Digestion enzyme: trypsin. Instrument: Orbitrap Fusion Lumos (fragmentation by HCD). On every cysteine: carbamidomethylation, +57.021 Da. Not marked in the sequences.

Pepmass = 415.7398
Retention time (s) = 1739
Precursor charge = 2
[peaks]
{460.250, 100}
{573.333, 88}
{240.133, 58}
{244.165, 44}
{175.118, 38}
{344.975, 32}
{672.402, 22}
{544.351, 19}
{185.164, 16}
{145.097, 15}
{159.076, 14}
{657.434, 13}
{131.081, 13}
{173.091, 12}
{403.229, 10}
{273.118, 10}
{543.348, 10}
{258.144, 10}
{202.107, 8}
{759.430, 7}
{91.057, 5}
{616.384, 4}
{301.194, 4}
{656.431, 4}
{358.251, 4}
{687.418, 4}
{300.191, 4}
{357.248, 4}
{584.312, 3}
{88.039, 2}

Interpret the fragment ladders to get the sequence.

The neutral mass calculated from the precursor m/z 415.7398 and charge 2+ is 829.465 Da.

The y ladder begins at 19.018 (water plus a proton) and is read from the C-terminus:
y1 175.118: +156.100 = R
y3 403.229: +228.111 = maybe D + L/I, or E + V, or M + P; order not shown
y4 460.250: +57.021 = G
y5 573.333: +113.083 = L/I
y6 672.402: +99.069 = V
y7 759.430: +87.028 = S
From the final y ion to the full peptide (MH+): 71.04 = A

b fragments, read from the N-terminus, starting with one proton (1.007):
b2 159.076: +158.069 = maybe A + S, or G + T; order not shown
b3 258.144: +99.068 = V

These steps get as far as ASVLG[228.111]R, leaving the gaps open. L is written for L/I.

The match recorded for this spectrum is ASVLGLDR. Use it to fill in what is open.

LD accounts for the 228.111 gap (calc. 228.111).
The peptide's calculated mass is 829.466 Da.

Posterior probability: 99%
What each peak is: imm D at 88.039, a2+ at 131.081, b2+ at 159.076, y1+ at 175.118, b3-H2O+ at 240.133, b3+ at 258.144, y2-NH3+ at 273.118, internal SVL at 300.191, y3+ at 403.229, y4+ at 460.250, y5+ at 573.333, y6+ at 672.402, y7+ at 759.430